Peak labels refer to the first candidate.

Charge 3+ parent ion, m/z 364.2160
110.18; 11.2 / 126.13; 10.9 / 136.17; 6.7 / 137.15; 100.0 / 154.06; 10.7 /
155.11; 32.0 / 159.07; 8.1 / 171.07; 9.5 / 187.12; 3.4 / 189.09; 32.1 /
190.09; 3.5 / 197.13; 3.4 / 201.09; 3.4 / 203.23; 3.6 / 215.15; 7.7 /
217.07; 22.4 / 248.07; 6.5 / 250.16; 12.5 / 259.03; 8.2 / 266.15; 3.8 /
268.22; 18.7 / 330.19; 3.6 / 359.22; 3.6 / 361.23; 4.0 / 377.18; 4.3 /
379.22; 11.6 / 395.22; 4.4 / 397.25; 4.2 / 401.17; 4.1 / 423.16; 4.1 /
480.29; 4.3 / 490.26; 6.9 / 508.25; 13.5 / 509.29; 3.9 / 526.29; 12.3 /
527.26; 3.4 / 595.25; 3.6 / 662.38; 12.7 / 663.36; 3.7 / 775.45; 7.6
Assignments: 155.11: y1+; 268.22: y2+; 397.25: y3+; 526.29: y4+; 662.38: y5+; 775.45: y6+; 187.12: b2+; 215.15: b4++; 137.15: y1-H2O+; 250.16: y2-H2O+; 508.25: y4-H2O+; 159.07: a2+; 379.22: y3-H2O+ or y6-H2O++; 527.26: y4+ M+1; 663.36: y5+ M+1
Best match: VSELK[Label:13C(6)15N(2)]EELK[Label:13C(6)15N(2)]
Confidence: high
PTMs: a heavy SILAC label on K5 and a heavy SILAC label on K9
Molecular formula: C35[13C]12H83N7[15N]4O17
Theoretical neutral mass: 1089.6252 Da
Matched intensity: 58%
Backbone bonds with an ion: 7 of 8
Source protein: Heterogeneous nuclear ribonucleoprotein U (HNRNPU, Q00839)

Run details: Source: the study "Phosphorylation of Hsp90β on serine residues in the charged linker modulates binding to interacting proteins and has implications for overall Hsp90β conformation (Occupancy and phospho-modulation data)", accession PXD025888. The sample comes from Homo sapiens. Tandem mass spectra were obtained on Orbitrap Fusion. Expect fragment mass errors of up to 0.5 m/z.